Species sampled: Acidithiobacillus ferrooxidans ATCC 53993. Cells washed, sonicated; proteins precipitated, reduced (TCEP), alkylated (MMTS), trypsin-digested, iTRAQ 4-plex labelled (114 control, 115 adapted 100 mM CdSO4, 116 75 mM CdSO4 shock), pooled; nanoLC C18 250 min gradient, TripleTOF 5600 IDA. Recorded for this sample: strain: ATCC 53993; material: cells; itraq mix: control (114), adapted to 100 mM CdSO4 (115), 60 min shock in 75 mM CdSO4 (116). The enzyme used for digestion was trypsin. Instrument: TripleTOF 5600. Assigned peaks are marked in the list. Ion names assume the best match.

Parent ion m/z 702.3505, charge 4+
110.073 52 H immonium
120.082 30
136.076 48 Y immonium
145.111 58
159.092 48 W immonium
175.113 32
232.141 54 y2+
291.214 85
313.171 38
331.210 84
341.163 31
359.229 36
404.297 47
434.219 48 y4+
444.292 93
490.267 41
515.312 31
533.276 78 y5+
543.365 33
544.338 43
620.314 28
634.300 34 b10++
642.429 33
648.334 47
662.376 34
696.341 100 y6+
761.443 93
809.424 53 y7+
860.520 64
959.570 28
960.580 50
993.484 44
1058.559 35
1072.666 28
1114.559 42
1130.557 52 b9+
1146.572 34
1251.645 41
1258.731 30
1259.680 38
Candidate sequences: {"[iTRAQ4plex]-ITM[Oxidation]LSASHEHVYQPGWLYVAMGR": "fairly confident, 90%"}
Mods: an iTRAQ 4-plex tag on the N-terminus and oxidation on M3
Formula: C124[13C]3H192N33[15N]O34S2
Calculated monoisotopic mass: 2805.3853 Da
Error: -4.4 ppm
Bond coverage: 7 of 22
From protein: NAD(P)/FAD-dependent oxidoreductase (DN052_09350, A0A2W1K2S0)
Protein positions: 34-56
Organism: Acidithiobacillus ferrooxidans
Neutral mass: 2805.373 Da
Probably mixed in: [iTRAQ4plex]-SVIVVVEELK[iTRAQ4plex]/2 at m/z 701.93, with y1+ 291.214, y2+ 404.297, b3+ 444.292, b5+ 642.429, y4+ 662.376, y5+ 761.443, y8+ 1072.666